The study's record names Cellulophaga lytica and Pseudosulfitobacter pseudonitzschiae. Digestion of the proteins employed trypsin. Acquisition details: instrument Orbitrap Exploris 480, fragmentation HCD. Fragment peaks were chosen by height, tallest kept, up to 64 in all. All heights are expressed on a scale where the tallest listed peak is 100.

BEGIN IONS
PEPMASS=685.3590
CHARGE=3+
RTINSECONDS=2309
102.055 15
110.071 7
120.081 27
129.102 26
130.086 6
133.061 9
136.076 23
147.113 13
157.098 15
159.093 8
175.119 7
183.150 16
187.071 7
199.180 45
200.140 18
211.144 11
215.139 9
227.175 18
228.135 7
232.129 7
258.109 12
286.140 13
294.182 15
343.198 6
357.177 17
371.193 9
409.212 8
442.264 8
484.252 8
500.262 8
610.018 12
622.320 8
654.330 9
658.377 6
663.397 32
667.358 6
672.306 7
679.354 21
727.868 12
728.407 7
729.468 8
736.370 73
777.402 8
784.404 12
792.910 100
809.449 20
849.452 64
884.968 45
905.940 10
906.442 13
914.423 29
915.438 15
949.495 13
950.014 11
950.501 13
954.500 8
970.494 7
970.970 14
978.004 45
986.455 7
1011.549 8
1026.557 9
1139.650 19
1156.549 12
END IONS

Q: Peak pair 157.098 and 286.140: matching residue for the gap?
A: The step is 129.042; glutamate (E) has residue mass 129.043 and matches it.

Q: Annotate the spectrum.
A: y1 175.119; y8++ 484.252; y10++ 622.320; y11++ 679.354; y12++ 736.370; y13++ 792.910; y14++ 849.452; y15++ 884.968; y16++ 949.495; y17++ 978.004; b2 157.098; b3 286.140; b4 357.177; y6-H2O 777.402; y13-NH3++ 784.404; a2 129.102; internal GE 187.071; internal LL-CO 199.180; internal LN-CO 200.140; internal IT 215.139; internal LL 227.175; internal LN 228.135; internal GEA 258.109; internal GEAL 371.193; imm(E) 102.055; imm(F) 120.081; imm(Y) 136.076

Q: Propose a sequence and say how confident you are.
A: VGEALLNNYITATERFSR
Assignment confidence: near certain
Competing matches: -

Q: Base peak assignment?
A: That peak, m/z 792.910, is y13++: the last 13 residues (LNNYITATERFSR), charge 2+.

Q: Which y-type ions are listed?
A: y1, y8, y10, y11, y12, y13, y14, y15, y16 and y17.

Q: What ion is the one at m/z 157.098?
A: That's b2 at m/z 157.098, in other words the first 2 residues (VG), charge 1+.